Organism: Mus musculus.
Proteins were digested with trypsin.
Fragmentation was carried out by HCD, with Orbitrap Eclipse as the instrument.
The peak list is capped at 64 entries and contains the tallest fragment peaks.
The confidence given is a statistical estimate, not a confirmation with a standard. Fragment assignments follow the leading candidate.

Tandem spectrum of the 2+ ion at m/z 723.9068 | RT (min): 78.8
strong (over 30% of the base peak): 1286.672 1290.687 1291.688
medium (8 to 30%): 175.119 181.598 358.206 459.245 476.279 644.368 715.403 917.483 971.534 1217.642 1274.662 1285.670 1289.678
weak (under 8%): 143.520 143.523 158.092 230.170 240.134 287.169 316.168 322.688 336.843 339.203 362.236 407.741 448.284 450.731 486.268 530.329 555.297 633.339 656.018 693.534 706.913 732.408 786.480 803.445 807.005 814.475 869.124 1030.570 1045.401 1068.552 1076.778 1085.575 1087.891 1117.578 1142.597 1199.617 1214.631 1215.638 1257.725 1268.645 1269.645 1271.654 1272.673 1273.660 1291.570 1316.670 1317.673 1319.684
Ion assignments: y1-NH3 158.092, y1 175.119, internal-PAA 240.134, internal-VCL 316.168, internal-PAAV 339.203, b1 362.236, a2 448.284, b2 476.279, y9(2+) 486.268, y4 530.329, internal-PAAVCL 555.297, y5 633.339, b4 644.368, b5 715.403, y6 732.408, a6 786.480, y7 803.445, b6 814.475, b7 917.483, y9 971.534, b8 1030.570, y10-NH3 1068.552, y10 1085.575
Suggested sequence: [+304.2071]-GNPAAVCLLER
Probability correct: 99%
Could also be: none in contention
Modified residues: a TMTpro tag on the N-terminus
Chemical formula: C56[13C]7H108N16[15N]2O18S
Matched intensity: 31%
Cleavages seen: 8 of 10
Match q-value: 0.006
Residues the ladder does not order: P3-A4, L9-E10